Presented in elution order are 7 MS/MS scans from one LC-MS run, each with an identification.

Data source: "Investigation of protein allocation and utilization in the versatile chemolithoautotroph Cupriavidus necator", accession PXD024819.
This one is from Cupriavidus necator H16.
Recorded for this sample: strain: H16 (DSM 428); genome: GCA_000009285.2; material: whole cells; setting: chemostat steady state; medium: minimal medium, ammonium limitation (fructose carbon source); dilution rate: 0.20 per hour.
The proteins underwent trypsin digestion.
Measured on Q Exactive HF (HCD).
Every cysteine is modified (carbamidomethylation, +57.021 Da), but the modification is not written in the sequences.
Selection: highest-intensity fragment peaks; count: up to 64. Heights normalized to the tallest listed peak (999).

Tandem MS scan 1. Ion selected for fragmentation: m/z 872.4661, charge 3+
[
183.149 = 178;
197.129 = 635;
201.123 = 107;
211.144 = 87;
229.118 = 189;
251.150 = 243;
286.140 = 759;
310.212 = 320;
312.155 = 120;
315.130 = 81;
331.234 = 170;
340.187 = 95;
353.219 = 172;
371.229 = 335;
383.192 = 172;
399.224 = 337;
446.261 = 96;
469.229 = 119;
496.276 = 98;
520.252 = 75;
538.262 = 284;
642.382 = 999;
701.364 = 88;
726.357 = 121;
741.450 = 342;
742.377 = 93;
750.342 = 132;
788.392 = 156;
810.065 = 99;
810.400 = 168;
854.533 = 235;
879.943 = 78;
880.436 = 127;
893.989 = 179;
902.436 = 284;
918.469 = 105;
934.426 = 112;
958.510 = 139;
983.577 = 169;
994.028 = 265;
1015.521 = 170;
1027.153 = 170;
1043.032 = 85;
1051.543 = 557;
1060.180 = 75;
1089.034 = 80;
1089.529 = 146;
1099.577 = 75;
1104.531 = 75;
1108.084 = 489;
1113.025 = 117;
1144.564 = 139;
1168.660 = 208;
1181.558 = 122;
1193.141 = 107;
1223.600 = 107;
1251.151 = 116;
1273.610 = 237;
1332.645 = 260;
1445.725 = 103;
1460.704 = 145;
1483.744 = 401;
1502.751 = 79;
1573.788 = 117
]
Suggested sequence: LDGLLDAEGRYEIGQEIVPVDALK at M+2
Certainty: 99%
Modifications: none; Monoisotopic mass: 2612.3697 Da; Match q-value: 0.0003; Protein match: Acetyl-coenzyme A carboxylase carboxyl transferase subunit beta (accD, Q0K8H8); Order not shown by the fragments: L1-D2, G9-E12, P19-V20, A22-K24
Assignments: 197.129 -> VP internal, 201.123 -> a2+, 229.118 -> b2+, 286.140 -> b3+, 310.212 -> IVP internal, 312.155 -> PVD internal, 315.130 -> GQE internal, 331.234 -> y3+, 371.229 -> y7++, 383.192 -> PVDA internal, 399.224 -> b4+, 446.261 -> y4+, 496.276 -> PVDAL internal, 642.382 -> y6+, 741.450 -> y7+, 854.533 -> y8+, 880.436 -> b16++, 893.989 -> y16++, 958.510 -> y17++, 983.577 -> y9+, 994.028 -> y18++, 1043.032 -> y19-NH3++, 1051.543 -> y19++, 1099.577 -> y20-NH3++, 1108.084 -> y20++, 1168.660 -> y11+, 1193.141 -> y22++, 1332.645 -> b12+, 1445.725 -> b13+, 1502.751 -> b14+

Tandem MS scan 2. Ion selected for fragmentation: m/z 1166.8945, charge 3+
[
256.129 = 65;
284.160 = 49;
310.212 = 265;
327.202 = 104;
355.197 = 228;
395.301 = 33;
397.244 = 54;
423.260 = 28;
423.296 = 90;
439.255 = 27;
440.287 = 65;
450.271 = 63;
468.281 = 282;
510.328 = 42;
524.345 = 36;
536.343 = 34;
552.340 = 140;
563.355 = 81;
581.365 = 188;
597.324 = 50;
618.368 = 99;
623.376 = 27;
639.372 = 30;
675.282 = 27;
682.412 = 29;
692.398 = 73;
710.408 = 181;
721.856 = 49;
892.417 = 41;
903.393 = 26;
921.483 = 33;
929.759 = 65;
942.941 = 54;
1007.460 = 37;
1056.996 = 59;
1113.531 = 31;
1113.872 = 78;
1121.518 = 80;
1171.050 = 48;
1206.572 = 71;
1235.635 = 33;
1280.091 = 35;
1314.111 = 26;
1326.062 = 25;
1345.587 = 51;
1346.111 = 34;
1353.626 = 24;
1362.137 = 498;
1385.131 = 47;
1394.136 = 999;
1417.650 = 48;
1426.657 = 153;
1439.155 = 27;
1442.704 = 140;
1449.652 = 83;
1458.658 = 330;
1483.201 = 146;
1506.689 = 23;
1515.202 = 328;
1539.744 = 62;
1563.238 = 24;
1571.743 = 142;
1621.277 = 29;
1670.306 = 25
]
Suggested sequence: ASPVLLEPMM(ox)AVEVETPEDYTGTVMGDLSSRR at M+2
Certainty: 90%
Not ruled out: ASPVLLEPM(ox)MAVEVETPEDYTGTVMGDLSSRR at M+2 (10%)
Modifications: oxidation on M10; Monoisotopic mass: 3495.6572 Da; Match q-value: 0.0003; Protein match: Elongation factor G (fusA, Q0K611); Order not shown by the fragments: A1-S2, P8-M9, P17-D19, Y20-D27, L28-R32
Assignments (top candidate): 256.129 -> b3+, 284.160 -> SPV internal, 310.212 -> PVL internal, 327.202 -> a4+, 355.197 -> b4+, 397.244 -> SPVL internal, 423.296 -> PVLL internal, 440.287 -> a5+, 450.271 -> b5-H2O+, 468.281 -> b5+, 552.340 -> PVLLE internal, 563.355 -> b6-H2O+, 581.365 -> b6+, 618.368 -> y5+, 675.282 -> PMM(ox)AVE internal, 682.412 -> a7+, 692.398 -> b7-H2O+, 710.408 -> b7+, 721.856 -> y13++, 892.417 -> y16++, 942.941 -> y17++, 1007.460 -> y18++, 1056.996 -> y19++, 1113.531 -> y30+++, 1113.872 -> y30+++ isotope, 1121.518 -> y20++, 1171.050 -> y21++, 1206.572 -> y22++, 1280.091 -> y23++, 1362.137 -> y25-CH4SO++, 1385.131 -> y25-H2O++, 1394.136 -> y25++, 1426.657 -> y26-CH4SO++, 1442.704 -> y13+, 1449.652 -> y26-H2O++, 1458.658 -> y26++, 1483.201 -> y27-CH4SO++, 1506.689 -> y27-NH3++, 1515.202 -> y27++, 1539.744 -> y28-CH4SO++, 1563.238 -> y28-NH3++, 1571.743 -> y28++, 1621.277 -> y29++

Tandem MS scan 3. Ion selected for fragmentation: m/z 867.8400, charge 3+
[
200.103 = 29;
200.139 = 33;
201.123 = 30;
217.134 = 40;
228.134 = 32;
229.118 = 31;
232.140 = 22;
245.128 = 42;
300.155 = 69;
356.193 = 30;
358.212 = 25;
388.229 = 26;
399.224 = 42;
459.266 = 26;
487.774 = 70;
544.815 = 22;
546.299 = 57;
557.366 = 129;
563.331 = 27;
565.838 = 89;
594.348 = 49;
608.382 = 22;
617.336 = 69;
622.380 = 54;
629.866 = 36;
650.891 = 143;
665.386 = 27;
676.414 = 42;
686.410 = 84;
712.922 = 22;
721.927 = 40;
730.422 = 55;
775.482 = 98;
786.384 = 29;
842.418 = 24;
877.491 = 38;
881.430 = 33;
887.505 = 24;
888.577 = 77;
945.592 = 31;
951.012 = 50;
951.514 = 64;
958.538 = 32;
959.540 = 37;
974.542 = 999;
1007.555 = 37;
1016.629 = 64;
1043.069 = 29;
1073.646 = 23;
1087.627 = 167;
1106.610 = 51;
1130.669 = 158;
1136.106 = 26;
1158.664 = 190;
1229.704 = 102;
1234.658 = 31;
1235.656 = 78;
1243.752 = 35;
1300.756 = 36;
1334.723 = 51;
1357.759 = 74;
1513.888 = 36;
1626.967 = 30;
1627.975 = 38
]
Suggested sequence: LLAGHALVIGAGGLGAAALPFLASAGVGR at M+1
Certainty: 99%
Modifications: none; Monoisotopic mass: 2599.4962 Da; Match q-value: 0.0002; Protein match: Molybdopterin-synthase adenylyltransferase (thiF, Q0KEU0); Order not shown by the fragments: L1-A6, I9-G10, G26-V27, G28-R29
Assignments: 200.103 -> GAA internal, 217.134 -> PF-CO internal, 228.134 -> GGL internal, 232.140 -> y2+, 245.128 -> PF internal, 358.212 -> LPF internal, 388.229 -> y4+, 459.266 -> y5+, 487.774 -> y10++, 546.299 -> y6+, 563.331 -> b6+, 565.838 -> b13++, 617.336 -> y7+, 622.380 -> b14++, 650.891 -> b15++, 676.414 -> b7+, 686.410 -> b16++, 712.922 -> b17-H2O++, 721.927 -> b17++, 730.422 -> y8+, 775.482 -> b8+, 877.491 -> y9+, 945.592 -> b10+, 974.542 -> y10+, 1016.629 -> b11+, 1073.646 -> b12+, 1087.627 -> y11+, 1130.669 -> b13+, 1158.664 -> y12+, 1229.704 -> y13+, 1243.752 -> b14+, 1300.756 -> parent++, 1357.759 -> y15+, 1513.888 -> b18+, 1626.967 -> b19+, 1627.975 -> b19+ isotope

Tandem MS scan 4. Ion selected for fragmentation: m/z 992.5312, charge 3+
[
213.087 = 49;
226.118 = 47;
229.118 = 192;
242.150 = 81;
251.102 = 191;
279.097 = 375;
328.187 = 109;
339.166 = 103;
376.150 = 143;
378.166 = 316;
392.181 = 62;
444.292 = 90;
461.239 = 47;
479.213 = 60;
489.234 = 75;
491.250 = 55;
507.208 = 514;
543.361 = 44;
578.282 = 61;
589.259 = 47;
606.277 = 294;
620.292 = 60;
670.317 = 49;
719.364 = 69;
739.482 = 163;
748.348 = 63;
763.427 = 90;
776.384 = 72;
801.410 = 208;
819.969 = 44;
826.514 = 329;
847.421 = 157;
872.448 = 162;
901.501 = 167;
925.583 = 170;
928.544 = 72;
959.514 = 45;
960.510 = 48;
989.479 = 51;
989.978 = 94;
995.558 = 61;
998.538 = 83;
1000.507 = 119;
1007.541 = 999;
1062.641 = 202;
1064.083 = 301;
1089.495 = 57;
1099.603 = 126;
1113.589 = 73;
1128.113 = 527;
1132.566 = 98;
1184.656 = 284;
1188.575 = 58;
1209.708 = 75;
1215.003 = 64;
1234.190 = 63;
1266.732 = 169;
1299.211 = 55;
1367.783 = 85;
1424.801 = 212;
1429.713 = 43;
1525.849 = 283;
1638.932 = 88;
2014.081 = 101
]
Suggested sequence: DYVEVLGALPDYITGTGFHVSPVVGLVR at M+2
Certainty: 99%
Modifications: none; Monoisotopic mass: 2972.5648 Da; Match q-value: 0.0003; Protein match: CoA pyrophosphatase (H16_A0898, Q0KD77); Order not shown by the fragments: D1-Y2, P10-D11, P22-V23, G25-R28
Assignments: 213.087 -> PD internal, 229.118 -> VE internal, 242.150 -> LGA internal, 251.102 -> a2+, 279.097 -> b2+, 328.187 -> VEV internal, 376.150 -> PDY internal, 378.166 -> b3+, 392.181 -> YVE internal, 444.292 -> y4+, 479.213 -> a4+, 489.234 -> LPDY internal, 491.250 -> YVEV internal, 507.208 -> b4+, 543.361 -> y5+, 578.282 -> a5+, 606.277 -> b5+, 719.364 -> b6+, 739.482 -> y7+, 763.427 -> y15++, 776.384 -> b7+, 819.969 -> y16++, 826.514 -> y8+, 847.421 -> b8+, 901.501 -> y17++, 925.583 -> y9+, 960.510 -> b9+, 998.538 -> y19-H2O++, 1007.541 -> y19++, 1062.641 -> y10+, 1064.083 -> y20++, 1099.603 -> y21++, 1128.113 -> y22++, 1184.656 -> y23++, 1209.708 -> y11+, 1234.190 -> y24++, 1266.732 -> y12+, 1367.783 -> y13+, 1424.801 -> y14+, 1525.849 -> y15+, 1638.932 -> y16+, 2014.081 -> y19+

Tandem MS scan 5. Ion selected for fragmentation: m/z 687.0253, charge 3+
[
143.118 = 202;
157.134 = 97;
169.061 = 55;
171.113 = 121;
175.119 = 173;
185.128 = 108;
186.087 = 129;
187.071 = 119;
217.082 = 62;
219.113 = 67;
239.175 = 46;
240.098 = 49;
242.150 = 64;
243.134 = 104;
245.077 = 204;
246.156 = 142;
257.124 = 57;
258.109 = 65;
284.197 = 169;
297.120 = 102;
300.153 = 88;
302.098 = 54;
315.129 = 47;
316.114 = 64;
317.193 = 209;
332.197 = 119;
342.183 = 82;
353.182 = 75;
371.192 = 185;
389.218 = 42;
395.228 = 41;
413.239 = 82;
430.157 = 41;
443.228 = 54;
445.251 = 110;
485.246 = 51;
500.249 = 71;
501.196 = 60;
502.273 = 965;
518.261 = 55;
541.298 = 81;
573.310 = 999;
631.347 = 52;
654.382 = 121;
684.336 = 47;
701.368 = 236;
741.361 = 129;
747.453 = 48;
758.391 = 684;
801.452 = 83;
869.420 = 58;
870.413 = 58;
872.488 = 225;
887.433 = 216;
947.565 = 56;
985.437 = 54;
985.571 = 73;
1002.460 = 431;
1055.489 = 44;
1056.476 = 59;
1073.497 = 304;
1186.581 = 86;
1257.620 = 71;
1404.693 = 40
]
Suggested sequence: GLLEQLFALADEGQAGQAAR at M+1
Certainty: 99%
Modifications: none; Monoisotopic mass: 2057.0542 Da; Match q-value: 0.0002; Protein match: Carbamoyltransferase HypF homolog (hypF1, P45805); Order not shown by the fragments: G1-L2
Assignments: 143.118 -> a2+, 157.134 -> AL-CO internal, 171.113 -> b2+, 175.119 -> y1+, 185.128 -> AL internal, 186.087 -> GQ internal, 187.071 -> AD internal, 217.082 -> DE-CO internal, 219.113 -> FA internal, 240.098 -> EQ-H2O internal, 242.150 -> QL internal, 243.134 -> LE internal, 245.077 -> DE internal, 246.156 -> y2+, 257.124 -> GQA internal, 258.109 -> EQ internal, 284.197 -> b3+, 297.120 -> EGQ-H2O internal, 300.153 -> LAD internal, 302.098 -> DEG internal, 315.129 -> EGQ internal, 316.114 -> ADE internal, 317.193 -> y3+, 332.197 -> LFA internal, 353.182 -> LEQ-H2O internal, 371.192 -> LEQ internal, 389.218 -> QLF internal, 395.228 -> b4-H2O+, 413.239 -> b4+, 430.157 -> DEGQ internal, 445.251 -> y4+, 485.246 -> y5-NH3+, 502.273 -> y5+, 518.261 -> EQLF internal, 541.298 -> b5+, 573.310 -> y6+, 654.382 -> b6+, 684.336 -> y7-NH3+, 701.368 -> y7+, 741.361 -> y8-NH3+, 758.391 -> y8+, 801.452 -> b7+, 869.420 -> y9-H2O+, 870.413 -> y9-NH3+, 872.488 -> b8+, 887.433 -> y9+, 985.437 -> y10-NH3+, 985.571 -> b9+, 1002.460 -> y10+, 1055.489 -> y11-H2O+, 1056.476 -> y11-NH3+, 1073.497 -> y11+, 1186.581 -> y12+, 1257.620 -> y13+, 1404.693 -> y14+

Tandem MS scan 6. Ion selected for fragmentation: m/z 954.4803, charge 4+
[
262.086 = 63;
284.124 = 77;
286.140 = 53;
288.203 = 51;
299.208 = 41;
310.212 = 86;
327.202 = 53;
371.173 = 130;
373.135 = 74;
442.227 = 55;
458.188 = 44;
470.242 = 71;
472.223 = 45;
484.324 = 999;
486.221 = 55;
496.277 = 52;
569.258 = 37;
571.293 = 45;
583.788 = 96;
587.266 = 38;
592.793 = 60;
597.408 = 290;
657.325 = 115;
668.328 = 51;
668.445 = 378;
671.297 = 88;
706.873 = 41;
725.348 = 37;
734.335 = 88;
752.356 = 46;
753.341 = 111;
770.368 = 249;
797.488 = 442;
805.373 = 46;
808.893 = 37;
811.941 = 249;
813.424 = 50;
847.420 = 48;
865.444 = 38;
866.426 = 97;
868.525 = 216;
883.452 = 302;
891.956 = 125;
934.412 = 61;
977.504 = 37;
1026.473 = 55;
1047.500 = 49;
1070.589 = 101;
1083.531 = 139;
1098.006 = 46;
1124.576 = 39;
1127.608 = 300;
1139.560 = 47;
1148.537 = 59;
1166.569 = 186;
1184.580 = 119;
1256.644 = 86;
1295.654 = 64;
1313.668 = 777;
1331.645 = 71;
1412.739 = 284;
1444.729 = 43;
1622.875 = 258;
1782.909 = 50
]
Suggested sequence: AAALDNDVIAETFIDGAELTCPIVGEGDSAEALPVIR at M+2
Certainty: 99%
Modifications: only the fixed ones; Monoisotopic mass: 3811.8826 Da; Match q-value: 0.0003; Protein match: D-alanine--D-alanine ligase (ddl, Q0K6M6); Order not shown by the fragments: A1-L4, N6-D7, A10-E11, D15-T20, P22-I23, D28-S29, P34-V35, I36-R37
Assignments: 262.086 -> TC internal, 286.140 -> IDG internal, 288.203 -> y2+, 299.208 -> y5++, 310.212 -> PIV internal, 327.202 -> b4+, 371.173 -> CPI internal, 373.135 -> DGAE internal, 442.227 -> b5+, 458.188 -> LDND internal, 470.242 -> CPIV internal, 472.223 -> LTCP internal, 484.324 -> y4+, 496.277 -> PIVGE internal, 597.408 -> y5+, 668.445 -> y6+, 671.297 -> b7+, 706.873 -> y14++, 752.356 -> b8-H2O+, 753.341 -> b8-NH3+, 770.368 -> b8+, 797.488 -> y7+, 811.941 -> y16++, 865.444 -> b9-H2O+, 866.426 -> b9-NH3+, 868.525 -> y8+, 883.452 -> b9+, 891.956 -> y17++, 1070.589 -> y10+, 1083.531 -> b11+, 1127.608 -> y11+, 1166.569 -> b12-H2O+, 1184.580 -> b12+, 1256.644 -> y12+, 1295.654 -> y13-H2O+, 1313.668 -> y13+, 1331.645 -> b13+, 1412.739 -> y14+, 1444.729 -> b14+, 1622.875 -> y16+, 1782.909 -> y17+

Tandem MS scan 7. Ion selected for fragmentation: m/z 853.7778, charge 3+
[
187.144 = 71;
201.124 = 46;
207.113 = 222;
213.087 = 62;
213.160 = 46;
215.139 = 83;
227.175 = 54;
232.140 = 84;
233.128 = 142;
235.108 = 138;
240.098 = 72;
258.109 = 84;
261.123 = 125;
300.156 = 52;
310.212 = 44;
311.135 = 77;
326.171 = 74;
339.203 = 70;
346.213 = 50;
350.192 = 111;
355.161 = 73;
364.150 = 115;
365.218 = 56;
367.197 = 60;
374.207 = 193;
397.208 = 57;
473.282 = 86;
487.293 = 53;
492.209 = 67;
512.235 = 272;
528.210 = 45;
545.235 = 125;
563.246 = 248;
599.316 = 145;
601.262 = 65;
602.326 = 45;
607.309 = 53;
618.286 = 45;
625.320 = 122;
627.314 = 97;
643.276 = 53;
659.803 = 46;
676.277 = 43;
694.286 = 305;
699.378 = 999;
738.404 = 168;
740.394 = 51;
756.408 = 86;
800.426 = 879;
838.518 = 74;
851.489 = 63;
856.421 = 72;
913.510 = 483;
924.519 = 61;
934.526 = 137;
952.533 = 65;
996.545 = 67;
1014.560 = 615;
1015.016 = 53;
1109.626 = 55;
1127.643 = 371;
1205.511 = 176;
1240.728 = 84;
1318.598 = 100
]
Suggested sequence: SFEQAMPDLADLLLTLTPEQIGR at M+1
Certainty: 99%
Modifications: none; Monoisotopic mass: 2557.3098 Da; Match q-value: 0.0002; Order not shown by the fragments: S1-F2, P7-D11, Q20-I21, G22-R23
Assignments: 187.144 -> LT-CO internal, 207.113 -> a2+, 213.087 -> PD internal, 215.139 -> LT internal, 227.175 -> LL internal, 232.140 -> y2+, 235.108 -> b2+, 240.098 -> EQ-H2O internal, 258.109 -> EQ internal, 300.156 -> DLA internal, 326.171 -> PDL internal, 350.192 -> y6++, 355.161 -> PEQ internal, 364.150 -> b3+, 397.208 -> PDLA internal, 473.282 -> y4+, 492.209 -> b4+, 512.235 -> PDLAD internal, 545.235 -> b5-H2O+, 563.246 -> b5+, 602.326 -> y5+, 625.320 -> PDLADL internal, 676.277 -> b6-H2O+, 694.286 -> b6+, 699.378 -> y6+, 800.426 -> y7+, 913.510 -> y8+, 996.545 -> y9-H2O+, 1014.560 -> y9+, 1109.626 -> y10-H2O+, 1127.643 -> y10+, 1205.511 -> b11+, 1240.728 -> y11+, 1318.598 -> b12+